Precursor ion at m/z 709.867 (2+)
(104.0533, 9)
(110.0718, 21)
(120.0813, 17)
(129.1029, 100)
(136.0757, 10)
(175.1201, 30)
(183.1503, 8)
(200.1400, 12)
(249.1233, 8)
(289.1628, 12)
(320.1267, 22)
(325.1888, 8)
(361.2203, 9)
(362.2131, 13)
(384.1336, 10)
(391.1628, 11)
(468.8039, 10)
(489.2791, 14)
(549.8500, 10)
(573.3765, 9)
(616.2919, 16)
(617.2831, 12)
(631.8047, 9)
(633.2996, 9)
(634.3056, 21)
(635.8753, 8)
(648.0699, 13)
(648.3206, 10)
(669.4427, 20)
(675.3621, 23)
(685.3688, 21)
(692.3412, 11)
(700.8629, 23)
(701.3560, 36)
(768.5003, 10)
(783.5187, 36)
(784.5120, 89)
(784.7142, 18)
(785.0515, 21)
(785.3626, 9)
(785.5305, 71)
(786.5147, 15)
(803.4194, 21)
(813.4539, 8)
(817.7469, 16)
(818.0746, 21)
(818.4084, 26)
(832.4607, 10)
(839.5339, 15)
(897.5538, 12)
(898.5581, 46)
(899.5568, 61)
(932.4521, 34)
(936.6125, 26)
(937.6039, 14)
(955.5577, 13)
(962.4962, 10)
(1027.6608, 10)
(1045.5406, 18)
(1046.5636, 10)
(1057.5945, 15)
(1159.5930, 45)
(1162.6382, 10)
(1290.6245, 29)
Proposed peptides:
1. KMNLEQWTVGGR, almost certain
PTMs: none; Calculated mass: 1417.7136 Da; Explained intensity: 22%; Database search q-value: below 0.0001; Protein match: Na+/solute symporter (DEACI_0804, A0A8S0Y034); Location: 27-38; Residues the ladder does not order: T8-V9
Interpreted peaks: 175.1201 -> y1, 289.1628 -> y3, 489.2791 -> y5, 675.3621 -> y6, 803.4194 -> y7, 932.4521 -> y8, 1045.5406 -> y9, 1159.5930 -> y10, 1290.6245 -> y11, 700.8629 -> precursor-H2O^2, 701.3560 -> precursor-NH3^2, 104.0533 -> imm. M

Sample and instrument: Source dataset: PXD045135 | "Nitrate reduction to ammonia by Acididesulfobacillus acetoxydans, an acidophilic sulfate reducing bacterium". The sample was taken from Acididesulfobacillus acetoxydans. Sample details: strain: DSM 29876; material: cells; medium: anoxic basal medium with glycerol and yeast extract; time: mid-exponential phase; treatment: nitrate as electron acceptor (20 mM nitrate). Cleaved with trypsin. Instrument: Orbitrap Exploris 480, HCD.